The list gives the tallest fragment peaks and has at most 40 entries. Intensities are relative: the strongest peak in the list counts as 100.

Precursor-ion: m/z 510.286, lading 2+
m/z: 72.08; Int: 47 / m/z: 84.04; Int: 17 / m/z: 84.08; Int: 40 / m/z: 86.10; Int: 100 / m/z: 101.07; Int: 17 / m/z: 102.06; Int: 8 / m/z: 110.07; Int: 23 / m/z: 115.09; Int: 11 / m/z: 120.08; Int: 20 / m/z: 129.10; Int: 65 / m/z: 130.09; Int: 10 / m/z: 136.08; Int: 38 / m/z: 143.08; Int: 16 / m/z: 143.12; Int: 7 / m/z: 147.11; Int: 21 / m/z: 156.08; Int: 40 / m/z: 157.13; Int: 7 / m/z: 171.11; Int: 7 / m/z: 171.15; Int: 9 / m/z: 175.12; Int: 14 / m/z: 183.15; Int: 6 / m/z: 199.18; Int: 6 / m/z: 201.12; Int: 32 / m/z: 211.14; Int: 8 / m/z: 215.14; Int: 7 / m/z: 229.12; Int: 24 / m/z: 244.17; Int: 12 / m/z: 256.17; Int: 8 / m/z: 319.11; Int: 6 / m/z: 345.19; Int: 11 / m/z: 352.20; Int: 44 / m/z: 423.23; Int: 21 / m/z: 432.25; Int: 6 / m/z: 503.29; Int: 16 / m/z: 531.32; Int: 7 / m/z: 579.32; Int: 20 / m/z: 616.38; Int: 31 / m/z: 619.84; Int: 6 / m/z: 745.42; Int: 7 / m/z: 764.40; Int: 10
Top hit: AALGQGVAPVH
ID confidence: almost certain
Chemical formula: C45H74N14O13; Monoisotopic mass: 1018.5560 Da; Intensity explained: 48%; Protein: Treacle protein (Tcof1, O08784); Location: 636-646; Neutral mass: 1018.557 Da; Peptide ends: one end was not made by the enzyme; Order taken from the database: G4-Q5, G6-V7, P9-V10
Fragment annotation:
m/z: 72.08; Int: 47 "Imm-V" / m/z: 84.04; Int: 17 "Imm-Q-NH3" / m/z: 84.08; Int: 40 "unassigned" / m/z: 86.10; Int: 100 "Imm-L/I" / m/z: 101.07; Int: 17 "Imm-Q" / m/z: 102.06; Int: 8 "unassigned" / m/z: 110.07; Int: 23 "Imm-H" / m/z: 115.09; Int: 11 "a2" / m/z: 120.08; Int: 20 "unassigned" / m/z: 129.10; Int: 65 "unassigned" / m/z: 130.09; Int: 10 "unassigned" / m/z: 136.08; Int: 38 "unassigned" / m/z: 143.08; Int: 16 "b2" / m/z: 143.12; Int: 7 "internal LG-CO" / m/z: 147.11; Int: 21 "unassigned" / m/z: 156.08; Int: 40 "y1" / m/z: 157.13; Int: 7 "unassigned" / m/z: 171.11; Int: 7 "internal LG" / m/z: 171.15; Int: 9 "unassigned" / m/z: 175.12; Int: 14 "unassigned" / m/z: 183.15; Int: 6 "unassigned" / m/z: 199.18; Int: 6 "unassigned" / m/z: 201.12; Int: 32 "unassigned" / m/z: 211.14; Int: 8 "unassigned" / m/z: 215.14; Int: 7 "unassigned" / m/z: 229.12; Int: 24 "unassigned" / m/z: 244.17; Int: 12 "unassigned" / m/z: 256.17; Int: 8 "b3" / m/z: 319.11; Int: 6 "unassigned" / m/z: 345.19; Int: 11 "unassigned" / m/z: 352.20; Int: 44 "y3" / m/z: 423.23; Int: 21 "y4" / m/z: 432.25; Int: 6 "unassigned" / m/z: 503.29; Int: 16 "unassigned" / m/z: 531.32; Int: 7 "unassigned" / m/z: 579.32; Int: 20 "y6" / m/z: 616.38; Int: 31 "unassigned" / m/z: 619.84; Int: 6 "unassigned" / m/z: 745.42; Int: 7 "unassigned" / m/z: 764.40; Int: 10 "y8"

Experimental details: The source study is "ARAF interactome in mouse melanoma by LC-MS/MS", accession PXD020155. Species sampled: Mus musculus. Digest: trypsin. The mass spectrometer used was Q Exactive HF-X, with HCD as the fragmentation method.